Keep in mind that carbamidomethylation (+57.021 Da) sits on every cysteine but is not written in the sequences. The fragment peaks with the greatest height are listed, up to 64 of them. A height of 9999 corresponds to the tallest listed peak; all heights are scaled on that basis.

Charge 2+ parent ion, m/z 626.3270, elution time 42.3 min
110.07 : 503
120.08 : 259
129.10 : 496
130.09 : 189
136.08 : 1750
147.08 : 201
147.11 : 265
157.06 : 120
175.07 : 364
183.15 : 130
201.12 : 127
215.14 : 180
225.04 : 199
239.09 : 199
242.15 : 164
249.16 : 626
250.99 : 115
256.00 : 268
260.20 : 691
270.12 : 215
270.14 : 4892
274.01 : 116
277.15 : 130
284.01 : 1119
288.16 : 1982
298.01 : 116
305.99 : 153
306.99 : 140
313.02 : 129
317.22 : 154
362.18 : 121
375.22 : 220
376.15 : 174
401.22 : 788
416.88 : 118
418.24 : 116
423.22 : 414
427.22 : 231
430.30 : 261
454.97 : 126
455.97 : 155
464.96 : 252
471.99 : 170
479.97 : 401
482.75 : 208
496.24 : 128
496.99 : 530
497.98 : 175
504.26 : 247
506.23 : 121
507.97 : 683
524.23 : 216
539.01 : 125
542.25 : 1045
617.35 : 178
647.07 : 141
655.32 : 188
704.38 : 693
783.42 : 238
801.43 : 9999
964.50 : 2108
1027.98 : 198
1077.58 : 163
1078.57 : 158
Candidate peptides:
- SSLYPSLEDLK: 0.99
Modified residues: none
Chemical formula: C56H90N12O20
Calculated monoisotopic mass: 1250.6394 Da
Precursor error: +0.0 ppm
Explained intensity: 75%
Cleavages seen: 9 of 10
From protein: Syntenin-2 (SDCBP2, Q9H190)
Organism: Homo sapiens
Measured neutral mass: 1250.639 Da
Peak annotations:
129.10 → y1-H2O
130.09 → y1-NH3
136.08 → immonium Y
147.08 → a2
147.11 → y1
157.06 → b2-H2O
175.07 → b2
201.12 → internal-SL
249.16 → internal-LY-CO
260.20 → y2
270.14 → b3-H2O
277.15 → internal-LY
288.16 → b3
375.22 → y3
401.22 → y7²⁺
427.22 → internal-PSLE
482.75 → y8²⁺
504.26 → y4
542.25 → internal-PSLED
617.35 → y5
704.38 → y6
783.42 → y7-H2O
801.43 → y7
964.50 → y8
1077.58 → y9

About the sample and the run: Derived from Homo sapiens. The proteins had been digested by trypsin. Fragmentation: HCD.